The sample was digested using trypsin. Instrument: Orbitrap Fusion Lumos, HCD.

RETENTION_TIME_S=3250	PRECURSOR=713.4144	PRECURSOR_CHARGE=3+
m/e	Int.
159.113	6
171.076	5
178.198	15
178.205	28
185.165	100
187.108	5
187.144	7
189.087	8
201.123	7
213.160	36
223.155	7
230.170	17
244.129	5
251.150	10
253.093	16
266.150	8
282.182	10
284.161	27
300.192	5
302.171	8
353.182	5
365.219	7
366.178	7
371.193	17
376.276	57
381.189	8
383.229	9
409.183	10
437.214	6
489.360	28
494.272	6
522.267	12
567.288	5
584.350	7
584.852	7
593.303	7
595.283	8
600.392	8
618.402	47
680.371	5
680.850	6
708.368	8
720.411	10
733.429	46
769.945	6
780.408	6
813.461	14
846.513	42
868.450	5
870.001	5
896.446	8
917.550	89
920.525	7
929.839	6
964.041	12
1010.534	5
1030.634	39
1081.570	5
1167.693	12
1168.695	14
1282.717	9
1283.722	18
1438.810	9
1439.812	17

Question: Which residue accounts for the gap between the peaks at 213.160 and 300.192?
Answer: A difference of 87.032 is observed; it matches serine (S), residue mass 87.032.

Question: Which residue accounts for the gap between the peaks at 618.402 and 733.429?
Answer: It works out to 115.027, which fits aspartate (D) (residue mass 115.027).

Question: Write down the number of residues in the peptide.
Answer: The peptide is 18 residues long.

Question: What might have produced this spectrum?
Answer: VISTLSVGVDHLALDEIK[TMT6plex]
Probability correct: 0.99

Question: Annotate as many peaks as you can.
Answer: 376.276 y1, 489.360 y2, 618.402 y3, 733.429 y4, 846.513 y5, 917.550 y6, 1030.634 y7, 1167.693 y8, 584.350 y8++, 1282.717 y9, 1438.810 y11, 213.160 b2, 300.192 b3, 600.392 y3-H2O, 282.182 b3-H2O, 383.229 b4-H2O, 185.165 a2, 159.113 internal SV-CO, 171.076 internal ST-H2O, 187.108 internal SV, 189.087 internal ST, 201.123 internal IS, 223.155 internal HL-CO, 244.129 internal SVG, 251.150 internal HL, 253.093 internal DH, 284.161 internal IST-H2O, 302.171 internal IST, 366.178 internal DHL, 371.193 internal VGVD, 409.183 internal GVDH, 437.214 internal DHLA, 230.170 whole tag, 584.852 y8++ 13C, 1168.695 y8 13C

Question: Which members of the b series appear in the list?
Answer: b2 and b3.